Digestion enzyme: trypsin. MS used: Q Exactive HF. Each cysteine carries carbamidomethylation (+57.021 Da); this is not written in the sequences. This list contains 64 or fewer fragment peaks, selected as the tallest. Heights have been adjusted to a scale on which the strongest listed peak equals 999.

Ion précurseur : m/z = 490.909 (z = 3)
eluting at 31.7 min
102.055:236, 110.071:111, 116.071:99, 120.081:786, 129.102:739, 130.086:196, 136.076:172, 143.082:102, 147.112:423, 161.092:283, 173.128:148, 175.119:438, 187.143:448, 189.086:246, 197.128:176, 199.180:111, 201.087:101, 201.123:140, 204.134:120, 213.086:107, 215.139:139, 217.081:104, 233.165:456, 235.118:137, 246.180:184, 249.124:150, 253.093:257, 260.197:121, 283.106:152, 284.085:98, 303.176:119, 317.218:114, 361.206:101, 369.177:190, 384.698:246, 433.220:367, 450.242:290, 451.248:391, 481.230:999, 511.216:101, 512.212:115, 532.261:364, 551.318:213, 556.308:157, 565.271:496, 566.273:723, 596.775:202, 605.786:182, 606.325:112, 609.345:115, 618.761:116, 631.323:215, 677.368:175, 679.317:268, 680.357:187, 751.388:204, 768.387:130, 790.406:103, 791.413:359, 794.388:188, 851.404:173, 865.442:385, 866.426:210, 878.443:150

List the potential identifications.
IFEDTPHVGHYR
Match confidence: 99%

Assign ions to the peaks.
175.12 [y1] | 532.26 [y4] | 631.32 [y5] | 768.39 [y6] | 384.70 [y6++] | 865.44 [y7] | 433.22 [y7++] | 605.79 [y10++] | 679.32 [y11++] | 596.78 [y10-H2O++] | 233.17 [a2] | 102.06 [Imm-E] | 110.07 [Imm-H] | 120.08 [Imm-F] | 136.08 [Imm-Y]

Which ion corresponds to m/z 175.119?
The signal at m/z 175.119 corresponds to y1, namely the last residue (R), charge 1+.

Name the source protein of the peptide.
Transmembrane protein 53 (100122957, A0A7M7ISZ8), residues 283 to 294.

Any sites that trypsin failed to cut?
No.

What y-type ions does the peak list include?
y1, y4, y5, y6, y7, y10 and y11.